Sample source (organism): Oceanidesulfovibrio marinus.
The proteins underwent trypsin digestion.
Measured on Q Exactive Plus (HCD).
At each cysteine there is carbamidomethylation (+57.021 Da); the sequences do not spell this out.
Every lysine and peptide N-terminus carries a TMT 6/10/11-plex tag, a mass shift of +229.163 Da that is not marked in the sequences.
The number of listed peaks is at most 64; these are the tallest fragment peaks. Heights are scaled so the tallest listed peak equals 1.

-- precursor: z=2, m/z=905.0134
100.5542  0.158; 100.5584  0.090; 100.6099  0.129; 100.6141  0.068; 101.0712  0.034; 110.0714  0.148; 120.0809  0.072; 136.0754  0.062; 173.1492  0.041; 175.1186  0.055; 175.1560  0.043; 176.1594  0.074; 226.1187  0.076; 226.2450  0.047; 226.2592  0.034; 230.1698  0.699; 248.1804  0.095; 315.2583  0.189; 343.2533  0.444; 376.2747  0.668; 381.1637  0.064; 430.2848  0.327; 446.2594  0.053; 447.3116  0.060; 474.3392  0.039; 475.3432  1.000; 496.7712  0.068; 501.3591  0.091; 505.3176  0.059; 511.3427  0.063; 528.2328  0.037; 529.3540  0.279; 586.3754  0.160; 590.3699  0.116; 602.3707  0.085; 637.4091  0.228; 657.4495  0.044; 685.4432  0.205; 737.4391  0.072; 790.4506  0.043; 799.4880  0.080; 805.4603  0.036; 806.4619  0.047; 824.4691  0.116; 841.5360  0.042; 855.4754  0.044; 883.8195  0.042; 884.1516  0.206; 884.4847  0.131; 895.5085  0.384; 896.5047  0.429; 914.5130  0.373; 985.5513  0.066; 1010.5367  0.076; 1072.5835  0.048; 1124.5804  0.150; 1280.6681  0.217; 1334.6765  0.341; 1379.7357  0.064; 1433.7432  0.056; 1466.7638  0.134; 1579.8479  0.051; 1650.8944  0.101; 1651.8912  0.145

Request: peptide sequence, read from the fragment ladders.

Precursor: m/z 905.0134; charge: 2+; neutral mass: 1808.012 Da.

Reading from the C-terminal end, the y series starts at water plus a proton (19.018):
y1 376.2747: +357.2569 = K(+229.16)
y2 475.3432: +99.0685 = V
y3 590.3699: +115.0267 = D
y4 737.4391: +147.0692 = F
y5 824.4691: +87.0300 = S
y6 895.5085: +71.0394 = A
y7 1010.5367: +115.0282 = perhaps D
y8 1124.5804: +114.0437 = N
y ion 1280.6681: +156.0877 = a mass that would fit R, or G + V
y ion 1379.7357: +99.0676 = V
y ion 1466.7638: +87.0281 = S
Spacing between the final y ion and MH+: 342.26 = L/I with the terminal +229.16

The b-ion series, read from the N-terminus, with a start of 1.007 (one proton):
b1 343.2533: +342.2460 = L/I with the terminal +229.16
b2 430.2848: +87.0315 = S
b3 529.3540: +99.0692 = V
b4 586.3754: +57.0214 = G
b5 685.4432: +99.0678 = V
b6 799.4880: +114.0448 = N
b7 914.5130: +115.0250 = perhaps D
b8 985.5513: +71.0383 = A
b9 1072.5835: +87.0322 = S
b11 1334.6765: +262.0930 = a mass that would fit D + F, or M + M
b12 1433.7432: +99.0667 = V
From the final b ion to the full peptide (MH+, water subtracted): 357.27 = K(+229.16)

From these steps alone: LSVGVN{115.0250}ASFDVK. Read L as L or I.

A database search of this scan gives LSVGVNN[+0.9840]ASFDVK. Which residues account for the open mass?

N[+0.9840] accounts for the 115.0250 gap (calc. 115.027).
Total: 1808.009 Da calculated, 1808.012 Da from the precursor.

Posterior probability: 99%
Peak assignments: 376.2747 is y1, 475.3432 is y2, 590.3699 is y3, 737.4391 is y4, 824.4691 is y5, 895.5085 is y6, 1010.5367 is y7, 1124.5804 is y8, 1280.6681 is y10, 1379.7357 is y11, 1466.7638 is y12, 343.2533 is b1, 430.2848 is b2, 529.3540 is b3, 586.3754 is b4, 685.4432 is b5, 799.4880 is b6, 914.5130 is b7, 985.5513 is b8, 1072.5835 is b9, 1334.6765 is b11, 1433.7432 is b12, 806.4619 is y5-H2O, 511.3427 is b3-H2O, 315.2583 is a1, 501.3591 is a3, 657.4495 is a5, 896.5047 is parent-NH3²⁺, 120.0809 is immonium F, 230.1698 is cleaved tag